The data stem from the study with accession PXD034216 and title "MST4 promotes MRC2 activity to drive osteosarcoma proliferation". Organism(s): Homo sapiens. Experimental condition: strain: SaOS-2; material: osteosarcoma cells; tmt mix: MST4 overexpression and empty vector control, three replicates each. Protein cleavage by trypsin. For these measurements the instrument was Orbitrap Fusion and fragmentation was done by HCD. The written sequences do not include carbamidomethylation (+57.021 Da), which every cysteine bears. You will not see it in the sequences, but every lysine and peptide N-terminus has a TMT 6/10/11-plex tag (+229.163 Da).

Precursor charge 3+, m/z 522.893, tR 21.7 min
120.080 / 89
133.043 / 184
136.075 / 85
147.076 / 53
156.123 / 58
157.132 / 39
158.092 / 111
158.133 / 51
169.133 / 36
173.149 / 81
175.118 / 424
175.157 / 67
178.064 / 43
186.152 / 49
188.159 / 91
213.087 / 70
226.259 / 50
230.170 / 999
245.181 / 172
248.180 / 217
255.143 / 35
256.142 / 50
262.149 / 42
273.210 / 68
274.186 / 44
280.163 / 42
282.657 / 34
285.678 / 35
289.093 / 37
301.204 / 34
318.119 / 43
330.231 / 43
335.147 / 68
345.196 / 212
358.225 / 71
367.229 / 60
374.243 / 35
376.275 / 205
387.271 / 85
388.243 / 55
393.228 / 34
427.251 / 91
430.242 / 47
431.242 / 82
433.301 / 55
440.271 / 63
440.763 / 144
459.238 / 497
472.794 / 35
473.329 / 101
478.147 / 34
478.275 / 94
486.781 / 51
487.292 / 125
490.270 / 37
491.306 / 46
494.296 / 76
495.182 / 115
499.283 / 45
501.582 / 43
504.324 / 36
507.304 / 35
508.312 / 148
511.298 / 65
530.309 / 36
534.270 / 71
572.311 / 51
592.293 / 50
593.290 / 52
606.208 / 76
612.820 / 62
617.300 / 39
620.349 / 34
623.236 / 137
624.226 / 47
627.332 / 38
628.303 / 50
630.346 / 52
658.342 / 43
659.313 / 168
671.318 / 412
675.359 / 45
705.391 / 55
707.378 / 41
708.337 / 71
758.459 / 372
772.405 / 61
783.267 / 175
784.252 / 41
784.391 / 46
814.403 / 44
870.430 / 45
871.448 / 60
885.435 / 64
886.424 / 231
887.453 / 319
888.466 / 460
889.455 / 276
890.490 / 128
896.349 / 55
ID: DNPDLCQCCR
Posterior probability: 0.99
Other candidates: n/a
Molecular formula: C57[13C]4H100N19[15N]O22S3 | Intensity explained: 35% | Measured neutral mass: 1565.657 Da
Peak identities: 175.12 [y1], 335.15 [y2], 495.18 [y3], 623.24 [y4], 783.27 [y5], 896.35 [y6], 345.20 [b1], 459.24 [b2], 671.32 [b4], 158.09 [y1-NH3], 318.12 [y2-NH3], 478.15 [y3-NH3], 606.21 [y4-NH3], 431.24 [a2], 133.04 [imm. C(cam)], 230.17 [cleaved tag]